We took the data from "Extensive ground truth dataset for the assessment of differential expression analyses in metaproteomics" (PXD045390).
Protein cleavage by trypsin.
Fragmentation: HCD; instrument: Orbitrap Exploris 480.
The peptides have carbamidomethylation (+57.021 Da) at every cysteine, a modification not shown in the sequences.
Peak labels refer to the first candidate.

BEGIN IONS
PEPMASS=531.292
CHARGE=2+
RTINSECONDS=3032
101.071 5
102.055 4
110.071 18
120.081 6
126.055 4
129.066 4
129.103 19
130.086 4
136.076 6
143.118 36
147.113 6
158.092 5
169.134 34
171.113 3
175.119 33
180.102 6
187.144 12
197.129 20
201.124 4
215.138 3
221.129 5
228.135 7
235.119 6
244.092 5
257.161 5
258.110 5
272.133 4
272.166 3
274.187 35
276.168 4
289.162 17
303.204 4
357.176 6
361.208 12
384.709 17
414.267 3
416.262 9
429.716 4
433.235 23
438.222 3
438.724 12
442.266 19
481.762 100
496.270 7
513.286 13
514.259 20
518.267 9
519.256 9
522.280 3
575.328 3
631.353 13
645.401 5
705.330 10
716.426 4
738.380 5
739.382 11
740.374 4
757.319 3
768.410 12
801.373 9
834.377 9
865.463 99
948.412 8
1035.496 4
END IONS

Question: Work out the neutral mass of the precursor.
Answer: 1060.569 Da, calculated as (m/z − 1.00728) × 2.

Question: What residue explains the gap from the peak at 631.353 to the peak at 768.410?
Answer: The residue mass of histidine (H) is 137.059, which matches the gap of 137.057.

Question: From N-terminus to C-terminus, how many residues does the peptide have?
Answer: The peptide has 10 residues.

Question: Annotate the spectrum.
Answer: y1 +R 175.119, y2 +T 276.168, y5 +NAG 518.267, y6 +I 631.353, y7 +H 768.410, y7²⁺ 384.709, y8 +P 865.463, y8²⁺ 433.235, y9²⁺ +P 481.762, b2 +VP 197.129, y1-NH3 158.092, a2 169.134, int. AG-CO 101.071, int. AG 129.066, int. IN 228.135, int. PH 235.119, imm(H) 110.071

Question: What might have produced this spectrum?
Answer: {"VPPHINAGTR": "highly likely, 90%"}

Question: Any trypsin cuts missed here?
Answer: Missed cleavages: none.

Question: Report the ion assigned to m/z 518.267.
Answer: The identity of the m/z 518.267 peak is y5: the last 5 residues (NAGTR), charge 1+.

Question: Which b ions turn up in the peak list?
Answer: b2.

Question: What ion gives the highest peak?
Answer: The ion at m/z 481.762 is y9²⁺, corresponding to the last 9 residues (PPHINAGTR), charge 2+.